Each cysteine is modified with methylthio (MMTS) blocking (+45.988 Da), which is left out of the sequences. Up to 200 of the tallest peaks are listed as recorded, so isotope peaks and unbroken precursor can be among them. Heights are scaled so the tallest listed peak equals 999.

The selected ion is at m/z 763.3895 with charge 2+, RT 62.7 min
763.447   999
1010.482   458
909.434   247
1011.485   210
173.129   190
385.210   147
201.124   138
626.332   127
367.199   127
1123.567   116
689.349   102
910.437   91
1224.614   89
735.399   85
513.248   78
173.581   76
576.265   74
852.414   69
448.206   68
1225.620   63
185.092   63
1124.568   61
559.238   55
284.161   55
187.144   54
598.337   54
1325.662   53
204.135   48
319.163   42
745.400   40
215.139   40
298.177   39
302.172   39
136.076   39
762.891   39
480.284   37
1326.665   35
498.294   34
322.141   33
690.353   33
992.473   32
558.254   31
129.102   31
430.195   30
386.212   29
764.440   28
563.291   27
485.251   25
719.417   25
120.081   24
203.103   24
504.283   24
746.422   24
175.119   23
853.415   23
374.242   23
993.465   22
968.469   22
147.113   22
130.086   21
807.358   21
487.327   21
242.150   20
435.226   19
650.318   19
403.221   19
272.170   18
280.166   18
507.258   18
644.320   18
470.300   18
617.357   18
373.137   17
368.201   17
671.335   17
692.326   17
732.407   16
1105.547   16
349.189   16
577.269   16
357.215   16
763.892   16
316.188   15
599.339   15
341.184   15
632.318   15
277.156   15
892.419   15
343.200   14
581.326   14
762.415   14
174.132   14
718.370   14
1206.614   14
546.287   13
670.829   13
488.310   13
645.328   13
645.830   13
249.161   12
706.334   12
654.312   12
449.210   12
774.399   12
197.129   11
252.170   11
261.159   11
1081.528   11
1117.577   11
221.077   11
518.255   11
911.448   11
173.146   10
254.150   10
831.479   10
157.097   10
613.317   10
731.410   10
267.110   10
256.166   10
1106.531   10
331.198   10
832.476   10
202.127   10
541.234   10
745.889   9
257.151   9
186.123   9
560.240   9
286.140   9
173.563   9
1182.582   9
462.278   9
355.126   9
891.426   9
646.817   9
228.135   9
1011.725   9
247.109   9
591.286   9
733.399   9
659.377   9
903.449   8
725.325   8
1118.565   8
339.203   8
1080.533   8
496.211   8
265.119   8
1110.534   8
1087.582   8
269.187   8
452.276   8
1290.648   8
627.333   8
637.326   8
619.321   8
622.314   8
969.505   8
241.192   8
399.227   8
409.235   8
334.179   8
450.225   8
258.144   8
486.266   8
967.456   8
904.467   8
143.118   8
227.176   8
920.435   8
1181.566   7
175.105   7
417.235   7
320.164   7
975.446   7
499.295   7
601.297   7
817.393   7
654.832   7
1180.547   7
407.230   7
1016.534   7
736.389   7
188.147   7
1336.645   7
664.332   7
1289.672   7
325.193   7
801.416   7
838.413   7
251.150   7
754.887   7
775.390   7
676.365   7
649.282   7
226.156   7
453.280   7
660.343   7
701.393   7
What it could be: {"SLTTITGYLQEDGK": "confident"}
Modifications: none; Elemental formula: C66H108N16O25; Precursor mass error: -1.8 ppm; Bonds covered: 12 of 13; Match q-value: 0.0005; Observed mass: 1524.764 Da; Termini: one end was not made by the enzyme; Residues the ladder does not order: S1-L2
Interpreted peaks: 129.102 y1-H2O, 130.086 y1-NH3, 136.076 Imm-Y, 147.113 y1, 173.129 a2, 185.092 internal-TT-H2O, 186.123 y2-H2O, 187.144 internal-LT-CO, 188.147 internal-LT-CO isotope, 197.129 internal-LT-H2O, 201.124 b2, 202.127 b2 isotope, 203.103 internal-TT, 204.135 y2, 215.139 internal-LT, 242.150 internal-LQ, 249.161 internal-YL-CO, 277.156 internal-YL, 284.161 b3-H2O, 298.177 internal-LTT-H2O, 302.172 b3, 316.188 internal-LTT, 319.163 y3, 320.164 y3 isotope, 322.141 internal-TGY, 334.179 internal-GYL, 355.126 internal-QED-H2O, 373.137 internal-QED, 385.210 b4-H2O, 386.212 b4-H2O isotope, 403.221 b4, 417.235 internal-TTIT, 430.195 y4-H2O, 435.226 internal-ITGY, 448.206 y4, 449.210 y4 isotope, 498.294 b5-H2O, 499.295 b5-H2O isotope, 558.254 y5-H2O, 559.238 y5-NH3, 560.240 y5-NH3 isotope, 576.265 y5, 577.269 y5 isotope, 617.357 b6, 671.335 y6-H2O, 689.349 y6, 690.353 y6 isotope, 754.887 parent-NH3^2+, 852.414 y7, 853.415 y7 isotope, 891.426 y8-H2O, 909.434 y8, 910.437 y8 isotope, 911.448 y8 2nd isotope, 992.473 y9-H2O, 1010.482 y9, 1011.485 y9 isotope, 1105.547 y10-H2O, 1106.531 y10-NH3, 1123.567 y10, 1124.568 y10 isotope, 1206.614 y11-H2O, 1224.614 y11, 1225.620 y11 isotope, 1325.662 y12, 1326.665 y12 isotope

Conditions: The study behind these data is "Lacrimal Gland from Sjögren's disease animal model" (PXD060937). The sample analysed here came from Mus musculus. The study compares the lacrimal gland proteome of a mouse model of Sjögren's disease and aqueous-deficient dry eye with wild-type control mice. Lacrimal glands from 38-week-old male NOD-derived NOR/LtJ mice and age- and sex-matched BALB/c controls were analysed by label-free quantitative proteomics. Sample details: material: lacrimal gland; strain: BALB/c; health: healthy control; time: 38 weeks of age; extract: urea lysate, S-Trap tryptic digest. The proteins had been digested by trypsin. Fragment spectra were generated by HCD and measured on Orbitrap Fusion ETD.